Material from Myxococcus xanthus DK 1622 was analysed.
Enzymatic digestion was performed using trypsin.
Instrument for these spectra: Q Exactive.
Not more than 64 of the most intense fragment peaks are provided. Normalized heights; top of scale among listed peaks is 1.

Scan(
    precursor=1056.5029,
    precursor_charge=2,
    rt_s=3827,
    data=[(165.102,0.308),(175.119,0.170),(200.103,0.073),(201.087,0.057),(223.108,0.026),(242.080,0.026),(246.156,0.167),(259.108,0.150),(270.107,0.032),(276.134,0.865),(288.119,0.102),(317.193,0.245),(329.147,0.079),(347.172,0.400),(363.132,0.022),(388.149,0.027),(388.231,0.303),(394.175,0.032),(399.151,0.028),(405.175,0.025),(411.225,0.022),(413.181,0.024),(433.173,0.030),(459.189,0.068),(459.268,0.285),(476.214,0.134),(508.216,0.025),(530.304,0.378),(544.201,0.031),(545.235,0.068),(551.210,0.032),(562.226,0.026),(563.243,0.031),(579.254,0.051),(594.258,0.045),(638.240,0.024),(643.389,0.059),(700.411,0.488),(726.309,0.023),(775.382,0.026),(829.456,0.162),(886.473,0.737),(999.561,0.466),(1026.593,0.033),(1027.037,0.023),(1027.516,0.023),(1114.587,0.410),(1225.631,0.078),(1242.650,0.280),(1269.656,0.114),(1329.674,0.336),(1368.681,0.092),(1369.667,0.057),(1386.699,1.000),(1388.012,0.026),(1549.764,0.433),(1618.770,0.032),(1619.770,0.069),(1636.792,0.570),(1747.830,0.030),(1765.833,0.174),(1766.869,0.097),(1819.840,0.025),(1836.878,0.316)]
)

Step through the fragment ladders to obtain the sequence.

The neutral mass calculated from the precursor m/z 1056.5029 and charge 2+ is 2110.991 Da.

The y-ion series, read from the C-terminus, with a start of 19.018 (water plus a proton):
y1 175.119: +156.101 = R
y2 246.156: +71.037 = A
y3 317.193: +71.037 = A
y4 388.231: +71.038 = A
y5 459.268: +71.037 = A
y6 530.304: +71.036 = A
y7 643.389: +113.085 = L/I
y8 700.411: +57.022 = G
y9 829.456: +129.045 = E
y10 886.473: +57.017 = G
y11 999.561: +113.088 = L/I
y12 1114.587: +115.026 = D
y13 1242.650: +128.063 = Q
y14 1329.674: +87.024 = S
y15 1386.699: +57.025 = G
y16 1549.764: +163.065 = Y
y17 1636.792: +87.028 = S
y18 1765.833: +129.041 = E
y19 1836.878: +71.045 = A
Step from the last y ion to MH+: 275.12 = a gap that could be F + Q, or K + M(+15.99)

For the b series, read from the N-terminus and start from a proton (1.007):
b2 276.134: +275.127 = a gap that could be F + Q, or K + M(+15.99)
b3 347.172: +71.038 = A
b4 476.214: +129.042 = E
b5 563.243: +87.029 = S
b6 726.309: +163.066 = Y

These steps get as far as <275.127>AESYGSQDLGEGLAAAAAR, leaving the gaps open. Each L may be isoleucine.

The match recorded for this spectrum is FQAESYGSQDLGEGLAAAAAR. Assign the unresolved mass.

Gap 275.127 -> FQ (275.127)
The peptide's calculated mass is 2110.992 Da.

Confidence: secure, 99%
Interpreted peaks: 175.119 (y1+), 200.103 (internal QA), 201.087 (internal AE), 246.156 (y2+), 259.108 (b2-NH3+), 270.107 (internal AES-H2O), 276.134 (b2+), 288.119 (internal AES), 317.193 (y3+), 329.147 (internal QAE), 347.172 (b3+), 388.149 (internal GSQD), 388.231 (y4+), 459.189 (b4-NH3+), 459.268 (y5+), 476.214 (b4+), 530.304 (y6+), 545.235 (b5-H2O+), 563.243 (b5+), 643.389 (y7+), 700.411 (y8+), 726.309 (b6+), 775.382 (y16++), 829.456 (y9+), 886.473 (y10+), 999.561 (y11+), 1114.587 (y12+), 1242.650 (y13+), 1329.674 (y14+), 1368.681 (y15-H2O+), 1369.667 (y15-NH3+), 1386.699 (y15+), 1549.764 (y16+), 1618.770 (y17-H2O+), 1619.770 (y17-NH3+), 1636.792 (y17+), 1747.830 (y18-H2O+), 1765.833 (y18+), 1819.840 (y19-NH3+), 1836.878 (y19+)